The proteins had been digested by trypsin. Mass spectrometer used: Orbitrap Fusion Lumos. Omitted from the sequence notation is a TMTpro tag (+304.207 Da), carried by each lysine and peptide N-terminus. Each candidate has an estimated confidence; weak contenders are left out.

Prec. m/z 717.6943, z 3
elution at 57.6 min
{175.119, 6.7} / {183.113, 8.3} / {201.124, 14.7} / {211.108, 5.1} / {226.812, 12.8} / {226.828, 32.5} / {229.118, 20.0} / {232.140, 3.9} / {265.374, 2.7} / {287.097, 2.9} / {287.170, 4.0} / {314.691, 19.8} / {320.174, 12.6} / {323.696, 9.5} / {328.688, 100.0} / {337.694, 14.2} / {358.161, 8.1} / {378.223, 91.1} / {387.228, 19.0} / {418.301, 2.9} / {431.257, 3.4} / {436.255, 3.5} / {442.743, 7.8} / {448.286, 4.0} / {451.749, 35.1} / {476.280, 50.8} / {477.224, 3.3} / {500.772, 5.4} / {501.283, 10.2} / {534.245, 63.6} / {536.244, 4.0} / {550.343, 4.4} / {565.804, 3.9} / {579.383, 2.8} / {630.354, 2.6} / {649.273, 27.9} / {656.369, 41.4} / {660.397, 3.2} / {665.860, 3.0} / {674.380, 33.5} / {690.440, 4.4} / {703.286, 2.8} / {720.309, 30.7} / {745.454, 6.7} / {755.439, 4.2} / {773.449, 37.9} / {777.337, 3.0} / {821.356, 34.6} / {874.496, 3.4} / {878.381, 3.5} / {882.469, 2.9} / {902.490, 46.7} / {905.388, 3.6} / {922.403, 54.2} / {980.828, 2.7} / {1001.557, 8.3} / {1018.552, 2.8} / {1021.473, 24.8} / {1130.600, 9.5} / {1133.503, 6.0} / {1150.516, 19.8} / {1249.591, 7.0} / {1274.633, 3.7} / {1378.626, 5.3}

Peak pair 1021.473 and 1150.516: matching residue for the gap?
Measured gap 129.043 versus residue mass 129.043: a match to glutamate (E).

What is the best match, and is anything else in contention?
GNPTVEVEVTTADGNMGR - high

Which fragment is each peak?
[(175.119, "y1"), (183.113, "internal-TV-H2O"), (201.124, "internal-TV"), (211.108, "internal-VE-H2O"), (229.118, "internal-VE"), (232.140, "y2"), (287.097, "internal-DGN"), (358.161, "internal-EVE"), (448.286, "a2"), (476.280, "b2"), (477.224, "y4"), (534.245, "y5"), (649.273, "y6"), (656.369, "b4-H2O"), (674.380, "b4"), (703.286, "y7-NH3"), (720.309, "y7"), (745.454, "a5"), (755.439, "b5-H2O"), (773.449, "b5"), (821.356, "y8"), (874.496, "a6"), (902.490, "b6"), (922.403, "y9"), (1001.557, "b7"), (1021.473, "y10"), (1130.600, "b8"), (1150.516, "y11"), (1249.591, "y12"), (1378.626, "y13")]

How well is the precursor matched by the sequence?
The theoretical m/z is 717.6939, which gives an error of +0.6 ppm.

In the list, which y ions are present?
y1, y2, y4, y5, y6, y7, y8, y9, y10, y11, y12 and y13.

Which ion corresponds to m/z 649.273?
m/z 649.273: y6, the last 6 residues (DGNMGR), charge 1+.

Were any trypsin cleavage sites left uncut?
Zero missed sites.